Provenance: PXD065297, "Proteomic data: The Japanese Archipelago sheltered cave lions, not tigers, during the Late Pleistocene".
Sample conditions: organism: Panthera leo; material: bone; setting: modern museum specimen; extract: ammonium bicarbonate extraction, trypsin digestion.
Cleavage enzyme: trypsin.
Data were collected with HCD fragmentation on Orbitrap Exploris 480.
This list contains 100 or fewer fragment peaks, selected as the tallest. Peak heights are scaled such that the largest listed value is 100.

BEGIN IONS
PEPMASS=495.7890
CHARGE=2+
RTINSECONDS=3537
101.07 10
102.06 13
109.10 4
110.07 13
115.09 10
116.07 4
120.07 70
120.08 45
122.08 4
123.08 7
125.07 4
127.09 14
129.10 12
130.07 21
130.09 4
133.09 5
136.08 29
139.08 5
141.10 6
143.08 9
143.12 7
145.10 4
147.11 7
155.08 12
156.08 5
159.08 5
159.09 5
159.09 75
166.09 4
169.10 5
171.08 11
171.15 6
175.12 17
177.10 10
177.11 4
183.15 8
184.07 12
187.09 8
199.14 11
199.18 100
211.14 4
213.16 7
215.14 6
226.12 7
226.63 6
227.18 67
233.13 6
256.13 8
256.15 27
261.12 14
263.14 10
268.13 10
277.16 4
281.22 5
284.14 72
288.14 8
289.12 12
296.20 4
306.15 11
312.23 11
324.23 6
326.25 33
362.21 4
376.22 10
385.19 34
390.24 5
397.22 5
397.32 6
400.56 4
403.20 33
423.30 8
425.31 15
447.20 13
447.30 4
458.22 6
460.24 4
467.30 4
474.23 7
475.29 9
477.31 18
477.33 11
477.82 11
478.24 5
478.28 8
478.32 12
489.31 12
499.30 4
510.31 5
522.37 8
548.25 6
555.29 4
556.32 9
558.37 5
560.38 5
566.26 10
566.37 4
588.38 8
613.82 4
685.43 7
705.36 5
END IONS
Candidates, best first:
1. LLVVYPWT: 0.99
Molecular formula: C51H75N9O11; Mass error: +4.9 ppm; Intensity explained: 57%; Backbone bonds with an ion: 6 of 7; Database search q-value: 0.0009; Neutral mass: 989.563 Da
Identified fragments:
- 120.07: y1
- 306.15: y2
- 403.20: y3
- 566.26: y4
- 227.18: b2
- 326.25: b3
- 425.31: b4
- 588.38: b5
- 685.43: b6
- 102.06: y1-H2O
- 288.14: y2-H2O
- 385.19: y3-H2O
- 548.25: y4-H2O
- 199.18: a2
- 397.32: a4
- 560.38: a5
- 171.15: internal VV-CO
- 199.14: internal VV
- 213.16: internal LV
- 233.13: internal YP-CO
- 256.15: internal PW-CO
- 261.12: internal YP
- 263.14: internal VY
- 284.14: internal PW
- 312.23: internal LVV
- 362.21: internal VVY
- 447.20: internal YPW
- 475.29: internal LVVY
- 136.08: imm(Y)
- 159.09: imm(W)